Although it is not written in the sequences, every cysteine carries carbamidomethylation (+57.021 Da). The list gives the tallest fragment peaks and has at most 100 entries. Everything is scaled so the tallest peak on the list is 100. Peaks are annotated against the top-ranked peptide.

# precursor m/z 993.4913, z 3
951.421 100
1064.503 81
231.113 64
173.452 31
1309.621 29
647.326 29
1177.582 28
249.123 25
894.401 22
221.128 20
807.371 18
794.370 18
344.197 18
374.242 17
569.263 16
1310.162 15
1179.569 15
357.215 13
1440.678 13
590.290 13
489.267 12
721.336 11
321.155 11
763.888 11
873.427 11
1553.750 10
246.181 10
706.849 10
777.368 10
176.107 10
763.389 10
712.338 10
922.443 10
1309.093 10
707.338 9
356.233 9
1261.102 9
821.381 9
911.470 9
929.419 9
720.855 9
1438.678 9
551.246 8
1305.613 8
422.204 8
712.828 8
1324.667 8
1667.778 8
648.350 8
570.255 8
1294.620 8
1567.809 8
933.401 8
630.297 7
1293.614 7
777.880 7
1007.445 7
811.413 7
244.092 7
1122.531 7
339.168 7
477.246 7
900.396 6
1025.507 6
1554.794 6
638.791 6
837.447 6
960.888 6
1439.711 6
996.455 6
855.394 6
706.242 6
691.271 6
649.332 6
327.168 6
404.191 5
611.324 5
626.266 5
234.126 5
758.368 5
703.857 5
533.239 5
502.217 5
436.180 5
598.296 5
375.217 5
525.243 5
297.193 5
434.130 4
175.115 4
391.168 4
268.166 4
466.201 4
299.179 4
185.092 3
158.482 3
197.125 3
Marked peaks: 246.181 -> y_2 +VK, 374.242 -> y_3 +Q, 489.267 -> y_4 +D, 647.326 -> y_6 +GT, 807.371 -> y_7 +C, 404.191 -> y_7^2+, 894.401 -> y_8 +S, 951.421 -> y_9 +G, 1064.503 -> y_10 +L, 1177.582 -> y_11 +I, 1324.667 -> y_12 +F, 1438.678 -> y_13 +N, 249.123 -> b_2 +FT, 357.215 -> y_3-NH3, 630.297 -> y_6-NH3, 933.401 -> y_9-H2O, 231.113 -> b_2-H2O, 344.197 -> b_3-H2O, 1294.620 -> b_25-NH3^2+, 221.128 -> a_2, 185.092 -> internal PS, 244.092 -> internal EN, 268.166 -> internal LPG, 297.193 -> internal PAK, 339.168 -> internal PGPS
Assignment: FTLPGPSTEGPAKQENFILGSCGTDQVK
P(correct): 90%
Next best: -
Modified residues: only the fixed ones; Monoisotopic mass: 2977.4491 Da; Precursor error: +1.0 ppm; Intensity explained: 47%; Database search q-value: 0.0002; Source protein: Protein rogdi homolog (Rogdi, Q3TDK6); Residues: 45-72; Measured neutral mass: 2977.452 Da

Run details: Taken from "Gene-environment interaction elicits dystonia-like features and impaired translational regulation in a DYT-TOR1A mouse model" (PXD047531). Source organism: Mus musculus. Conditions of this sample: material: cerebral cortex; treatment: naive (no nerve injury); fraction: 5. The peptides come from proteins digested with trypsin. Mass spectrometer: Orbitrap Fusion. Fragmentation method: HCD.